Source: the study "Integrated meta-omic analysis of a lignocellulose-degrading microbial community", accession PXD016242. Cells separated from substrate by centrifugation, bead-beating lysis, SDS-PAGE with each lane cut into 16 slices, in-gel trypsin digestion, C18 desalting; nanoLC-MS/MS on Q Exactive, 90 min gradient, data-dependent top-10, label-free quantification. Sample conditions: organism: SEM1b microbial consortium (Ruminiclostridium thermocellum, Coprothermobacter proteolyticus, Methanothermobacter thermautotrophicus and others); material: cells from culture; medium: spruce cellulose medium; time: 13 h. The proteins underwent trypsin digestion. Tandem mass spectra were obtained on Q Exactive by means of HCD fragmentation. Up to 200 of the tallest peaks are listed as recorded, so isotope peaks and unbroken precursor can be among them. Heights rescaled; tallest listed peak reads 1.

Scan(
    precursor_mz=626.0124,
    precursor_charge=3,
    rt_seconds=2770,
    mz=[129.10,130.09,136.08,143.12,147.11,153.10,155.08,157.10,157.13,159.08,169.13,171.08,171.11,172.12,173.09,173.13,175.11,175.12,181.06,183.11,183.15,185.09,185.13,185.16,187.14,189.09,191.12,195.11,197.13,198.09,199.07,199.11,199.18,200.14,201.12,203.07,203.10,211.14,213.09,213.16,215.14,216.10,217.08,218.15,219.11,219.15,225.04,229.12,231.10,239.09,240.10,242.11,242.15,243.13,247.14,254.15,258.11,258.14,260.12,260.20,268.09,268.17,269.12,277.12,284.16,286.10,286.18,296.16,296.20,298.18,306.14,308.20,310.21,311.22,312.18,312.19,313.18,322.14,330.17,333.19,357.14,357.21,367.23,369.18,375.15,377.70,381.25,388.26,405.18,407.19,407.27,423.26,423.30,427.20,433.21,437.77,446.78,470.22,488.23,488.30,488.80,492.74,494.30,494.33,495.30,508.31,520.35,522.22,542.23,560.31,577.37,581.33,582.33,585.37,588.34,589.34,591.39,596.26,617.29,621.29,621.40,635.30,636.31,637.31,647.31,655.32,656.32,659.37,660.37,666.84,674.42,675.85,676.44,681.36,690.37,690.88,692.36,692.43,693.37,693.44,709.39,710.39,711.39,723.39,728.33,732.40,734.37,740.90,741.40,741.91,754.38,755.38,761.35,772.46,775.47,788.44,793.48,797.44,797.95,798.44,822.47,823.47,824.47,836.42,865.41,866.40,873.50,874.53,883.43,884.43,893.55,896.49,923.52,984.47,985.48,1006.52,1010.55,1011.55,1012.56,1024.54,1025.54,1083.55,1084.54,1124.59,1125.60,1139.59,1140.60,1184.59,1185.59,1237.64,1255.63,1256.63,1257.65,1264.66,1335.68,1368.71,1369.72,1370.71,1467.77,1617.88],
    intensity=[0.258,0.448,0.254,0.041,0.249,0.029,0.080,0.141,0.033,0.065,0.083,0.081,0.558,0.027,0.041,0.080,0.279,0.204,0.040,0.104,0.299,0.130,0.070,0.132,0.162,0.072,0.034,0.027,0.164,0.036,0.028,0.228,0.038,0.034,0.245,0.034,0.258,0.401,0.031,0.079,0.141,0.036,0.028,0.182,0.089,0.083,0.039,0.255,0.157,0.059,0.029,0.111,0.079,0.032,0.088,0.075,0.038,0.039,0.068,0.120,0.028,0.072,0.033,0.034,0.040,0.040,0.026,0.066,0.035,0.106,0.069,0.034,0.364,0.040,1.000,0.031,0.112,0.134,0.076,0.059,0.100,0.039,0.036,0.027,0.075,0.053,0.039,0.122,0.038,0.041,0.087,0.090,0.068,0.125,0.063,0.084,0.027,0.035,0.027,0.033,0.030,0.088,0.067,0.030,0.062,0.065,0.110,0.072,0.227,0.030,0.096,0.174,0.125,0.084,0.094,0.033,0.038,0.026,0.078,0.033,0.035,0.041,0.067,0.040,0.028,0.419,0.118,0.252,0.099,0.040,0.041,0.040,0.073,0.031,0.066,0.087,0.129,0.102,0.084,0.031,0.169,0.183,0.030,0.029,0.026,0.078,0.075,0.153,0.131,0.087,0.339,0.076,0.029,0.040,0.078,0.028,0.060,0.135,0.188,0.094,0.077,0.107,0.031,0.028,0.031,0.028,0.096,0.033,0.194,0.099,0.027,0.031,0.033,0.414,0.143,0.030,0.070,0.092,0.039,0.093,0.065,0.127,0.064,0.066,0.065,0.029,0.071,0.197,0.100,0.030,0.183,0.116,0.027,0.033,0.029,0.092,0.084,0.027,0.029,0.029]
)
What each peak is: y1 +R (175.12); y2 +H (312.18); y3 +D (427.20); y4 +D (542.23); y5 +L (655.32); y6 +V (754.38); y6^2 (377.70); y7 +E (883.43); y8 +T (984.47); y8^2 (492.74); y9 +V (1083.55); y10 +T (1184.59); y11 +A (1255.63); y12 +I (1368.71); y13 +V (1467.77); b2 +TP (199.11); b3 +P (296.16); b5 +LV (508.31); b6 +I (621.40); b7 +A (692.43); b8 +T (793.48); y7-18 (865.41); y7-17 (866.40); y7-18^2 (433.21); y12-18^2 (675.85); b7-18 (674.42); b8-18 (775.47); b9-18 (874.53); a2 (171.11); a3 (268.17); internal IAT (286.18); internal PPL (308.20); internal PLV (310.21); internal PPLV (407.27); internal PLVI (423.30); internal PLVIA (494.33); internal PPLVI (520.35); internal PPLVIA (591.39); a2 iso1 (172.12); internal PLV iso1 (311.22); y2 iso1 (313.18); y5 iso1 (656.32); b7 iso1 (693.44); y6 iso1 (755.38); y7 iso1 (884.43); y8 iso1 (985.48); y10 iso1 (1185.59); y11 iso1 (1256.63); y12 iso1 (1369.72); y12 iso2 (1370.71)
Likeliest peptide: TPPLVIATVTEVLDDHR [0.99]
Mods: none
Elemental formula: C83H138N22O27
Precursor error: +2.8 ppm
Bonds covered: 15 of 16
Measured neutral mass: 1875.015 Da
Likely co-fragmented peptide: IDTSAFVESTLQSAYIK (3+), giving y1 (147.11); b2 (229.12); y2 (260.20); b3 (330.17); y3 (423.26); b5 (488.23); y4 (494.30); y5 (581.33); b6 (635.30); y6 (709.39); b7 (734.37); y7 (822.47); y8 (923.52); y9 (1010.55); y10 (1139.59)